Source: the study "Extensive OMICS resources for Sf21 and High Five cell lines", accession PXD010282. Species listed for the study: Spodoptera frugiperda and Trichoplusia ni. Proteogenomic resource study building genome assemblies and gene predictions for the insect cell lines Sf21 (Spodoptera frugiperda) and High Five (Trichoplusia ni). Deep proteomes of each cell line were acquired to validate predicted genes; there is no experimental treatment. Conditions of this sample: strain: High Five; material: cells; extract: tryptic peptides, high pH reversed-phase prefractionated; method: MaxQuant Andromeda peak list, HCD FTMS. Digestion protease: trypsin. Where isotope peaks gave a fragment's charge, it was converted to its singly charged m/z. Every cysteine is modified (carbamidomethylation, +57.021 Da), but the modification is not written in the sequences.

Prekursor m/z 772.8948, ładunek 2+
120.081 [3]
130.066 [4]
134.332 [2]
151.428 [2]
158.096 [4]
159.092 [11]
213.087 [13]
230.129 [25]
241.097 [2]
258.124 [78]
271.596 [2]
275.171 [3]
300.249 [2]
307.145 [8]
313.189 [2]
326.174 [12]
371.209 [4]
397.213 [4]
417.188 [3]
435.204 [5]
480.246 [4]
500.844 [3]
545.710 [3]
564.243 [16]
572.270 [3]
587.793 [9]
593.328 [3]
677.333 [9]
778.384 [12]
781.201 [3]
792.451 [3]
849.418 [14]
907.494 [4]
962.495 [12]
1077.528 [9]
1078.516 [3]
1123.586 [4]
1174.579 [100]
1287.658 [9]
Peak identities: 159.092 -> Imm-W | 213.087 -> int. PD | 230.129 -> a2 | 258.124 -> b2 | 307.145 -> y2 | 326.174 -> int. LPD | 371.209 -> b3 | 397.213 -> int. ALPD | 435.204 -> y3 | 564.243 -> y4 | 587.793 -> y10++ | 677.333 -> y5 | 778.384 -> y6 | 849.418 -> y7 | 962.495 -> y8 | 1077.528 -> y9 | 1174.579 -> y10 | 1287.658 -> y11
Proposed peptide: WALPDLATIEQCK
ID confidence: secure, 99%
Modified residues: only the fixed ones | Share of listed intensity explained: 85% | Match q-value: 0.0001 | Organism: Trichoplusia ni | Measured neutral mass: 1543.775 Da | Residues whose order the peaks leave open: W1-A2, C12-K13